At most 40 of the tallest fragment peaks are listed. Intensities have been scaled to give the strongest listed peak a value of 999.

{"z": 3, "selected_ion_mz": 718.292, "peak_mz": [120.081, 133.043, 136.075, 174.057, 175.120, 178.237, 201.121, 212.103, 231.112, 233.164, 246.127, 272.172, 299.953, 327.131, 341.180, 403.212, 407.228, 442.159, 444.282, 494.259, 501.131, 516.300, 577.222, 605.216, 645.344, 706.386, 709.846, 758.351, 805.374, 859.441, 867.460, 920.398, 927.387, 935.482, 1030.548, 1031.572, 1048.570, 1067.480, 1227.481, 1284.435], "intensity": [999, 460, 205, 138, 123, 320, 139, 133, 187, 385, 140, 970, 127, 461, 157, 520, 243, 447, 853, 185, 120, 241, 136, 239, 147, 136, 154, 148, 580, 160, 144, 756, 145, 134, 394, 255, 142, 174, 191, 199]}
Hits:
- FLTGDTMC(cam)C(cam)FDC(cam)ELMPR (prob. 0.99)
PTMs: carbamidomethylation on C8, carbamidomethylation on C9 and carbamidomethylation on C12 | Matched intensity: 47% | Precursor neutral mass: 2151.854 Da
Fragment ions: 120.081 -> imm(F); 133.043 -> imm(C(cam)); 175.120 -> y1; 233.164 -> a2; 272.172 -> y2; 403.212 -> y3; 516.300 -> y4; 645.344 -> y5; 805.374 -> y6; 920.398 -> y7; 1067.480 -> y8; 1227.481 -> y9

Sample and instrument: The study's record names Spodoptera frugiperda and Trichoplusia ni. Sample details: strain: High Five; material: cells; extract: tryptic peptides, high pH reversed-phase prefractionated; method: MaxQuant Andromeda peak list, HCD FTMS. The protease used was trypsin. The peak lists were processed by MaxQuant, which moves fragments of known charge to their 1+ m/z.